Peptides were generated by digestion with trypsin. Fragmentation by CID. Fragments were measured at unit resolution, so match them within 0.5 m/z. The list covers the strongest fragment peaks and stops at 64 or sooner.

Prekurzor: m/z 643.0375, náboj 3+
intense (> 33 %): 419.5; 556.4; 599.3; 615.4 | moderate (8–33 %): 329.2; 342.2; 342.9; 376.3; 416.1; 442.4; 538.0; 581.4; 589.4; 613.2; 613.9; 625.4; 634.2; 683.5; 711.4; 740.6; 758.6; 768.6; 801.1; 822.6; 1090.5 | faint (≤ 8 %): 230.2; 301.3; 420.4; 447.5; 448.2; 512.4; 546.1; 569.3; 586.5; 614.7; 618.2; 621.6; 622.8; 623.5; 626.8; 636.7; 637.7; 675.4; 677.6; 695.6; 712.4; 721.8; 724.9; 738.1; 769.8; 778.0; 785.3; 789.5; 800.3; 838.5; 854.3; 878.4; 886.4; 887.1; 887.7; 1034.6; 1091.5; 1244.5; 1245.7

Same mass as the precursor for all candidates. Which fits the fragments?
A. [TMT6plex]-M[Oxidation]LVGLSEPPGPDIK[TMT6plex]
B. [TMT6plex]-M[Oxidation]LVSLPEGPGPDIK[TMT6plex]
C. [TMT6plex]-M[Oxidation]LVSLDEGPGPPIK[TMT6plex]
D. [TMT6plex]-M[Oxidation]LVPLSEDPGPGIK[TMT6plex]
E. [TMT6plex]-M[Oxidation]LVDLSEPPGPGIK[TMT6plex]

Candidate C: [TMT6plex]-M[Oxidation]LVSLDEGPGPPIK[TMT6plex]. b and y ions that find a matching peak: 3 for A, 7 for B, 14 for C, 5 for D and 5 for E.

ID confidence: 0.99
Labelled peaks:
342.2,y4(2+)
376.3,y1
419.5,y6(2+)
512.4,y8(2+)
586.5,y3
589.4,b3
613.9,b10-H2O(2+)
622.8,b10(2+)
683.5,y4
740.6,y5
789.5,b5
886.4,b6-H2O
1090.5,b8
1091.5,b8 iso1